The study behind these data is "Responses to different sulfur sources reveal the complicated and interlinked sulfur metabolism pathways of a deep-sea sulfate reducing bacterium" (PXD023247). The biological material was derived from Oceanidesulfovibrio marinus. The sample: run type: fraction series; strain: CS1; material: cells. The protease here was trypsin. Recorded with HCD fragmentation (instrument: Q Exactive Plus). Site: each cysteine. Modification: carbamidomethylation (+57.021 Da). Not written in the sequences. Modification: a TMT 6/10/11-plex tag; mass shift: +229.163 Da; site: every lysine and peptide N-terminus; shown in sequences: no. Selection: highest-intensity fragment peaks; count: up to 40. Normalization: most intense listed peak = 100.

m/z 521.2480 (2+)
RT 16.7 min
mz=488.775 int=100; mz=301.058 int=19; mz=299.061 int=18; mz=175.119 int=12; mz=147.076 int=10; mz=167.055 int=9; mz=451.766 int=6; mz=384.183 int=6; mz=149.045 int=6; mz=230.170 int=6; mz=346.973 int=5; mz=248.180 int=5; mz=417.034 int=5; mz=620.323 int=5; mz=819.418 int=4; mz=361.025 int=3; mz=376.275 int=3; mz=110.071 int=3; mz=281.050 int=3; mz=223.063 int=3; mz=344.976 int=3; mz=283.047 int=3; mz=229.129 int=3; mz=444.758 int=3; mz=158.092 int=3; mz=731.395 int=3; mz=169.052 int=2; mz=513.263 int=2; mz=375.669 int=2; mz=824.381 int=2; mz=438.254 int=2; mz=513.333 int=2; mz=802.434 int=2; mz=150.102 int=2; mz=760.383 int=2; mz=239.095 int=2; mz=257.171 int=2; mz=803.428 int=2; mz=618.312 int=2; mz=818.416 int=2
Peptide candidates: {"FENM(+15.99)GAQ": 0.45, "something unlisted": 0.55}
Measured neutral mass: 1040.481 Da
Labelled peaks: {"y(1)": 147.08, "intact tag": 230.17, "b(3)": 620.32, "b(5)": 824.38, "b(5)-CH4SO": 760.38}